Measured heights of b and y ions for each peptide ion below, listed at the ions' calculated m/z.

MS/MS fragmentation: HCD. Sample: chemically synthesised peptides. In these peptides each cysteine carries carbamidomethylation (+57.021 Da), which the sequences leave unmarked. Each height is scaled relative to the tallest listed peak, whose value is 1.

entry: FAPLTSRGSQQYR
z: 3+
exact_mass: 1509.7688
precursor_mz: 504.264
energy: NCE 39
msms:
- moz: 175.119
  intensity: 0.21
  label: "y1"
- moz: 219.113
  intensity: 0.11
  label: "b2"
- moz: 338.182
  intensity: 0.04
  label: "y2"
- moz: 447.731
  intensity: 0.03
  label: "y7++"
- moz: 466.241
  intensity: 0.03
  label: "y3"
- moz: 491.247
  intensity: 0.11
  label: "y8++"
- moz: 541.771
  intensity: 0.99
  label: "y9++"
- moz: 594.299
  intensity: 0.02
  label: "y4"
- moz: 598.313
  intensity: 1.00
  label: "y10++"
- moz: 646.839
  intensity: 0.75
  label: "y11++"
- moz: 681.331
  intensity: 0.02
  label: "y5"
- moz: 682.357
  intensity: 0.08
  label: "y12++"
- moz: 738.353
  intensity: 0.11
  label: "y6"

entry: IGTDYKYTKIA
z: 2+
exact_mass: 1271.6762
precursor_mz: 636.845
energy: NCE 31
msms:
- moz: 171.113
  intensity: 0.54
  label: "b2"
- moz: 203.139
  intensity: 0.85
  label: "y2"
- moz: 331.234
  intensity: 0.22
  label: "y3"
- moz: 387.187
  intensity: 0.32
  label: "b4"
- moz: 432.282
  intensity: 0.10
  label: "y4"
- moz: 501.269
  intensity: 0.07
  label: "y8++"
- moz: 535.779
  intensity: 0.78
  label: "b9++"
- moz: 550.251
  intensity: 0.17
  label: "b5"
- moz: 551.793
  intensity: 0.37
  label: "y9++"
- moz: 580.303
  intensity: 0.90
  label: "y10++"
- moz: 592.322
  intensity: 1.00
  label: "b10++"
- moz: 595.345
  intensity: 0.12
  label: "y5"
- moz: 678.346
  intensity: 0.24
  label: "b6"
- moz: 723.440
  intensity: 0.20
  label: "y6"
- moz: 841.409
  intensity: 0.39
  label: "b7"
- moz: 886.503
  intensity: 0.20
  label: "y7"
- moz: 942.457
  intensity: 0.59
  label: "b8"
- moz: 1001.530
  intensity: 0.20
  label: "y8"
- moz: 1070.552
  intensity: 0.90
  label: "b9"
- moz: 1159.599
  intensity: 0.41
  label: "y10"

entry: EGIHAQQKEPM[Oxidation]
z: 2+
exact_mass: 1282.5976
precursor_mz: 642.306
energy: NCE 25
msms:
- moz: 166.053
  intensity: 0.04
  label: "y1"
- moz: 263.106
  intensity: 1.00
  label: "y2"
- moz: 392.149
  intensity: 0.04
  label: "y3"
- moz: 437.214
  intensity: 0.11
  label: "b4"
- moz: 492.732
  intensity: 0.35
  label: "y8++"
- moz: 508.251
  intensity: 0.09
  label: "b5"
- moz: 511.257
  intensity: 0.04
  label: "b9++"
- moz: 520.244
  intensity: 0.04
  label: "y4"
- moz: 549.274
  intensity: 0.04
  label: "y9++"
- moz: 559.783
  intensity: 0.09
  label: "b10++"
- moz: 577.785
  intensity: 0.15
  label: "y10++"
- moz: 636.310
  intensity: 0.07
  label: "b6"
- moz: 648.302
  intensity: 0.07
  label: "y5"
- moz: 764.369
  intensity: 0.04
  label: "b7"
- moz: 776.361
  intensity: 0.07
  label: "y6"
- moz: 847.398
  intensity: 0.11
  label: "y7"
- moz: 892.464
  intensity: 0.07
  label: "b8"
- moz: 1021.506
  intensity: 0.28
  label: "b9"

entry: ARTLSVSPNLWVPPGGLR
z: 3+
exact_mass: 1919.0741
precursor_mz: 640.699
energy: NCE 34
msms:
- moz: 175.119
  intensity: 0.12
  label: "y1"
- moz: 250.153
  intensity: 0.04
  label: "y5++"
- moz: 298.679
  intensity: 0.18
  label: "y6++"
- moz: 402.246
  intensity: 0.05
  label: "y4"
- moz: 442.277
  intensity: 0.02
  label: "b4"
- moz: 463.756
  intensity: 0.03
  label: "b9++"
- moz: 497.795
  intensity: 0.02
  label: "y9++"
- moz: 499.299
  intensity: 0.16
  label: "y5"
- moz: 520.298
  intensity: 0.07
  label: "b10++"
- moz: 596.352
  intensity: 1.00
  label: "y6"
- moz: 613.338
  intensity: 0.06
  label: "b11++"
- moz: 628.378
  intensity: 0.06
  label: "b6"
- moz: 695.420
  intensity: 0.23
  label: "y7"
- moz: 715.410
  intensity: 0.20
  label: "b7"
- moz: 881.499
  intensity: 0.17
  label: "y8"
- moz: 926.505
  intensity: 0.24
  label: "b9"
- moz: 994.583
  intensity: 0.02
  label: "y9"
- moz: 1039.589
  intensity: 0.22
  label: "b10"
- moz: 1225.669
  intensity: 0.05
  label: "b11"
- moz: 1324.737
  intensity: 0.02
  label: "b12"

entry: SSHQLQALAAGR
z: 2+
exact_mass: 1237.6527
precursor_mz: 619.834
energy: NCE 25
msms:
- moz: 175.119
  intensity: 0.09
  label: "y1"
- moz: 232.140
  intensity: 0.05
  label: "y2"
- moz: 303.178
  intensity: 0.05
  label: "y3"
- moz: 312.130
  intensity: 0.18
  label: "b3"
- moz: 374.215
  intensity: 0.15
  label: "y4"
- moz: 440.189
  intensity: 0.28
  label: "b4"
- moz: 487.299
  intensity: 0.11
  label: "y5"
- moz: 532.802
  intensity: 1.00
  label: "y10++"
- moz: 553.273
  intensity: 0.17
  label: "b5"
- moz: 558.336
  intensity: 0.18
  label: "y6"
- moz: 576.318
  intensity: 0.06
  label: "y11++"
- moz: 681.331
  intensity: 0.11
  label: "b6"
- moz: 686.394
  intensity: 0.32
  label: "y7"
- moz: 752.369
  intensity: 0.04
  label: "b7"
- moz: 799.478
  intensity: 0.37
  label: "y8"
- moz: 927.537
  intensity: 0.29
  label: "y9"
- moz: 936.490
  intensity: 0.05
  label: "b9"
- moz: 1007.527
  intensity: 0.02
  label: "b10"

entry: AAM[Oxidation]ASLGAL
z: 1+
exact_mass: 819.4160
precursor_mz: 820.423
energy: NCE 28
msms:
- moz: 260.160
  intensity: 0.11
  label: "y3"
- moz: 290.117
  intensity: 0.99
  label: "b3"
- moz: 361.154
  intensity: 0.78
  label: "b4"
- moz: 373.245
  intensity: 0.11
  label: "y4"
- moz: 448.186
  intensity: 1.00
  label: "b5"
- moz: 460.277
  intensity: 0.16
  label: "y5"
- moz: 531.314
  intensity: 0.12
  label: "y6"
- moz: 561.270
  intensity: 0.47
  label: "b6"
- moz: 618.292
  intensity: 0.78
  label: "b7"
- moz: 678.349
  intensity: 0.12
  label: "y7"
- moz: 689.329
  intensity: 0.90
  label: "b8"

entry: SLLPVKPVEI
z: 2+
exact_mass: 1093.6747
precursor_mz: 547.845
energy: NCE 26
msms:
- moz: 132.102
  intensity: 0.05
  label: "y1"
- moz: 201.123
  intensity: 0.53
  label: "b2"
- moz: 261.145
  intensity: 0.02
  label: "y2"
- moz: 314.207
  intensity: 0.20
  label: "b3"
- moz: 368.242
  intensity: 0.01
  label: "b7++"
- moz: 391.245
  intensity: 0.63
  label: "y7++"
- moz: 447.787
  intensity: 0.26
  label: "y8++"
- moz: 457.266
  intensity: 0.12
  label: "y4"
- moz: 585.361
  intensity: 0.07
  label: "y5"
- moz: 684.429
  intensity: 0.04
  label: "y6"
- moz: 781.482
  intensity: 1.00
  label: "y7"
- moz: 834.545
  intensity: 0.03
  label: "b8"
- moz: 894.566
  intensity: 0.11
  label: "y8"
- moz: 963.587
  intensity: 0.04
  label: "b9"

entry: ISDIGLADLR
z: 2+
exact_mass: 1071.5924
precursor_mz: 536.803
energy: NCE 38
msms:
- moz: 175.119
  intensity: 0.19
  label: "y1"
- moz: 201.123
  intensity: 0.27
  label: "b2"
- moz: 288.203
  intensity: 1.00
  label: "y2"
- moz: 316.150
  intensity: 0.25
  label: "b3"
- moz: 403.230
  intensity: 0.04
  label: "y3"
- moz: 474.267
  intensity: 0.09
  label: "y4"
- moz: 486.256
  intensity: 0.02
  label: "b5"
- moz: 587.351
  intensity: 0.09
  label: "y5"
- moz: 644.373
  intensity: 0.65
  label: "y6"
- moz: 757.457
  intensity: 0.30
  label: "y7"
- moz: 872.484
  intensity: 0.24
  label: "y8"
- moz: 959.516
  intensity: 0.31
  label: "y9"

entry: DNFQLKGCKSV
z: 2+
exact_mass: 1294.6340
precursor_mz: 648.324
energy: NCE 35
msms:
- moz: 118.086
  intensity: 0.06
  label: "y1"
- moz: 205.118
  intensity: 0.25
  label: "y2"
- moz: 230.077
  intensity: 1.00
  label: "b2"
- moz: 333.213
  intensity: 0.13
  label: "y3"
- moz: 377.146
  intensity: 0.33
  label: "b3"
- moz: 460.255
  intensity: 0.02
  label: "y8++"
- moz: 493.244
  intensity: 0.05
  label: "y4"
- moz: 505.204
  intensity: 0.13
  label: "b4"
- moz: 533.789
  intensity: 0.08
  label: "y9++"
- moz: 550.265
  intensity: 0.18
  label: "y5"
- moz: 589.785
  intensity: 0.10
  label: "b10++"
- moz: 590.811
  intensity: 0.04
  label: "y10++"
- moz: 618.288
  intensity: 0.07
  label: "b5"
- moz: 678.360
  intensity: 0.25
  label: "y6"
- moz: 791.444
  intensity: 0.18
  label: "y7"
- moz: 803.405
  intensity: 0.05
  label: "b7"
- moz: 919.503
  intensity: 0.06
  label: "y8"
- moz: 963.435
  intensity: 0.04
  label: "b8"
- moz: 1066.571
  intensity: 0.05
  label: "y9"
- moz: 1091.530
  intensity: 0.02
  label: "b9"

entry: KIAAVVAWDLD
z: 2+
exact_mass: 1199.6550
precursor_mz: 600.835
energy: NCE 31
msms:
- moz: 134.045
  intensity: 0.08
  label: "y1"
- moz: 242.186
  intensity: 0.02
  label: "b2"
- moz: 247.129
  intensity: 0.39
  label: "y2"
- moz: 291.702
  intensity: 0.01
  label: "b6++"
- moz: 313.223
  intensity: 0.06
  label: "b3"
- moz: 327.221
  intensity: 0.02
  label: "b7++"
- moz: 362.156
  intensity: 0.05
  label: "y3"
- moz: 384.261
  intensity: 0.10
  label: "b4"
- moz: 420.261
  intensity: 0.02
  label: "b8++"
- moz: 477.774
  intensity: 0.02
  label: "b9++"
- moz: 483.329
  intensity: 0.42
  label: "b5"
- moz: 548.235
  intensity: 0.06
  label: "y4"
- moz: 582.397
  intensity: 0.42
  label: "b6"
- moz: 619.272
  intensity: 0.03
  label: "y5"
- moz: 653.434
  intensity: 0.47
  label: "b7"
- moz: 718.341
  intensity: 0.02
  label: "y6"
- moz: 839.514
  intensity: 0.17
  label: "b8"
- moz: 954.541
  intensity: 1.00
  label: "b9"
- moz: 959.483
  intensity: 0.02
  label: "y9"
- moz: 1067.625
  intensity: 0.02
  label: "b10"

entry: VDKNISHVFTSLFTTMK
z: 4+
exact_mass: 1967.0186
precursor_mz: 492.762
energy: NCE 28
msms:
- moz: 147.113
  intensity: 0.21
  label: "y1"
- moz: 215.103
  intensity: 0.06
  label: "b2"
- moz: 240.628
  intensity: 0.03
  label: "y4++"
- moz: 278.153
  intensity: 0.22
  label: "y2"
- moz: 314.162
  intensity: 0.22
  label: "y5++"
- moz: 379.201
  intensity: 0.31
  label: "y3"
- moz: 397.711
  intensity: 0.10
  label: "b7++"
- moz: 447.246
  intensity: 0.14
  label: "b8++"
- moz: 480.249
  intensity: 0.87
  label: "y4"
- moz: 520.780
  intensity: 0.12
  label: "b9++"
- moz: 570.325
  intensity: 0.06
  label: "b5"
- moz: 571.304
  intensity: 0.17
  label: "b10++"
- moz: 614.820
  intensity: 0.48
  label: "b11++"
- moz: 627.317
  intensity: 1.00
  label: "y5"
- moz: 657.357
  intensity: 0.18
  label: "b6"
- moz: 671.362
  intensity: 0.18
  label: "b12++"
- moz: 740.401
  intensity: 0.10
  label: "y6"
- moz: 794.416
  intensity: 0.09
  label: "b7"
- moz: 827.433
  intensity: 0.02
  label: "y7"
- moz: 893.484
  intensity: 0.08
  label: "b8"

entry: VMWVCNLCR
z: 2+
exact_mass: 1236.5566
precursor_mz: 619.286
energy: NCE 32
msms:
- moz: 175.119
  intensity: 0.12
  label: "y1"
- moz: 231.116
  intensity: 0.17
  label: "b2"
- moz: 335.150
  intensity: 0.12
  label: "y2"
- moz: 361.657
  intensity: 0.02
  label: "y5++"
- moz: 411.191
  intensity: 0.02
  label: "y6++"
- moz: 417.195
  intensity: 0.20
  label: "b3"
- moz: 448.234
  intensity: 0.07
  label: "y3"
- moz: 504.231
  intensity: 0.10
  label: "y7++"
- moz: 516.264
  intensity: 0.03
  label: "b4"
- moz: 562.277
  intensity: 0.18
  label: "y4"
- moz: 569.751
  intensity: 0.02
  label: "y8++"
- moz: 722.307
  intensity: 1.00
  label: "y5"
- moz: 821.376
  intensity: 0.77
  label: "y6"
- moz: 1007.455
  intensity: 0.77
  label: "y7"
- moz: 1138.495
  intensity: 0.09
  label: "y8"